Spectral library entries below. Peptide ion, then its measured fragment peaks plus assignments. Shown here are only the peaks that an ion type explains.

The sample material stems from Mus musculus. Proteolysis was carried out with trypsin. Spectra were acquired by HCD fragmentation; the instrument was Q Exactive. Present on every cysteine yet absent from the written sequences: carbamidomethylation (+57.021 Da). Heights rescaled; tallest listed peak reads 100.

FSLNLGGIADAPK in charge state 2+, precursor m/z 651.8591
#1 (120.08 91) (F immonium)
#2 (129.10 23) (y1-H2O)
#3 (130.09 9) (y1-NH3)
#4 (143.12 13) (internal LG-CO)
#5 (147.11 16) (y1)
#6 (157.13 5) (internal IA-CO)
#7 (159.08 4) (internal AD-CO)
#8 (169.10 4) (internal AP)
#9 (171.11 8) (internal LG)
#10 (173.13 47) (internal SL-CO)
#11 (183.11 10) (internal SL-H2O)
#12 (185.13 4) (internal IA)
#13 (187.07 4) (internal AD)
#14 (200.14 15) (internal LN-CO)
#15 (201.12 25) (internal SL)
#16 (207.11 28) (a2)
#17 (217.10 16) (b2-H2O)
#18 (226.16 7) (y2-H2O)
#19 (228.13 42) (internal LN)
#20 (235.11 30) (b2)
#21 (242.15 4) (internal GIA)
#22 (244.17 46) (y2)
#23 (297.16 4) (internal SLN-H2O)
#24 (299.17 5) (internal GGIA)
#25 (315.17 15) (internal SLN)
#26 (315.20 21) (y3)
#27 (330.18 21) (b3-H2O)
#28 (341.22 4) (internal LNL)
#29 (430.23 10) (y4)
#30 (444.22 5) (b4-H2O)
#31 (445.21 7) (b4-NH3)
#32 (462.24 13) (b4)
#33 (501.27 16) (y5)
#34 (575.32 5) (b5)
#35 (643.35 7) (parent-NH3++)
#36 (671.37 19) (y7)
#37 (728.40 100) (y8)
#38 (841.48 28) (y9)
#39 (955.52 33) (y10)
#40 (1068.60 7) (y11)
ID confidence: secure